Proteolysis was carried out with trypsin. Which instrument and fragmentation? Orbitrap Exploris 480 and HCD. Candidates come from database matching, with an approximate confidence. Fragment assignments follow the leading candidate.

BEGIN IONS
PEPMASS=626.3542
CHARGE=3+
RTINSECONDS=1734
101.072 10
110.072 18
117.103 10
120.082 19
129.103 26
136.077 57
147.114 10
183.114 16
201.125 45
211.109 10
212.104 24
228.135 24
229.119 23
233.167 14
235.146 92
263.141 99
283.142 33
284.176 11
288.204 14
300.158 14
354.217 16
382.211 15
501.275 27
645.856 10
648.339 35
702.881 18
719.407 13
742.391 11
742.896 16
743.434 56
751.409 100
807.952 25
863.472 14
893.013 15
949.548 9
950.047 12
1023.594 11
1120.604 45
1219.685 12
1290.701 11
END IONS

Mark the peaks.
147.114	y1 +K
648.339	y5
863.472	y7 +SK
1120.604	y10 +GSL
1219.685	y11 +V
1290.701	y12 +A
645.856	y12^2+
702.881	y13^2+ +N
751.409	y14^2+ +P
501.275	y14^3+
807.952	y15^2+ +I
263.141	b2 +YV
129.103	y1-18
742.896	y14-17^2+
235.146	a2
183.114	internal-SL-18
201.125	internal-SL
212.104	internal-PN
228.135	internal-AVG
283.142	internal-PNA
382.211	internal-PNAV
101.072	immonium Q
120.082	immonium F
136.077	immonium Y

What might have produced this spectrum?
1. YVIPNAVGSLSKPFEQK (confidence 90%)